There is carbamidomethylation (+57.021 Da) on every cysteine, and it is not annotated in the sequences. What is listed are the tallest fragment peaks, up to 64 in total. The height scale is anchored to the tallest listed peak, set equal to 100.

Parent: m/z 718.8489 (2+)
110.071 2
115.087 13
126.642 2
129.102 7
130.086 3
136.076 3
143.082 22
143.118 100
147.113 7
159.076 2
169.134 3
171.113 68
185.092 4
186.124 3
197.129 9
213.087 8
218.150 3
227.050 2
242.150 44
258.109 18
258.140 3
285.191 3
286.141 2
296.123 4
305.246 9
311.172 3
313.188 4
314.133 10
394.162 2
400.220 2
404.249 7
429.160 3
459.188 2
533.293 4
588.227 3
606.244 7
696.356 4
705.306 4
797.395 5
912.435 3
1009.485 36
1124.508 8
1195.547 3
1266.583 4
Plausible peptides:
1. GIAADPDTYEVSAK (99%)
Modified residues: none
Chemical formula: C62H97N15O24
Precursor error: +0.1 ppm
Source protein: Uncharacterized protein (H16_A1349, Q0KBY4)
Location: 21-34
Precursor neutral mass: 1435.683 Da
Matched peaks:
a2: 143.12
b2: 171.11
b3: 242.15
y9: 1009.49
internal AA: 143.08
internal AAD: 258.11
internal AA-28: 115.09
internal PDT: 314.13
y10: 1124.51
internal DP: 213.09
y1-18: 129.10
y4: 404.25
internal PDTYE: 606.24
y1: 147.11
internal DP-28: 185.09
y12: 1266.58
y6: 696.36
b4: 313.19
internal PDTYEV: 705.31
y5: 533.29
internal PDT-18: 296.12
Imm-Y: 136.08
y2: 218.15
a4: 285.19
y1-17: 130.09
y8: 912.44
y11: 1195.55
internal DPDT: 429.16
internal TYE: 394.16
internal SA: 159.08

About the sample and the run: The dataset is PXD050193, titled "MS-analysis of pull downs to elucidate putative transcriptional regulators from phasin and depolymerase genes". The sample material stems from Cupriavidus necator H16. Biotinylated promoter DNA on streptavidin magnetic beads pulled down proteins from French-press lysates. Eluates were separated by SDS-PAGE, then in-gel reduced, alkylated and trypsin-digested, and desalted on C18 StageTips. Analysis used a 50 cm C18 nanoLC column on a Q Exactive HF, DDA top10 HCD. Recorded for this sample: strain: Re2058/pCB113 (derived from H16); material: promoter pull-down eluate from crude protein extract; medium: mineral salts medium with canola oil and urea; treatment: promoter DNA pull-down. The digest was prepared with trypsin. MS instrument: Q Exactive HF. Where isotope peaks gave a fragment's charge, it was converted to its singly charged m/z.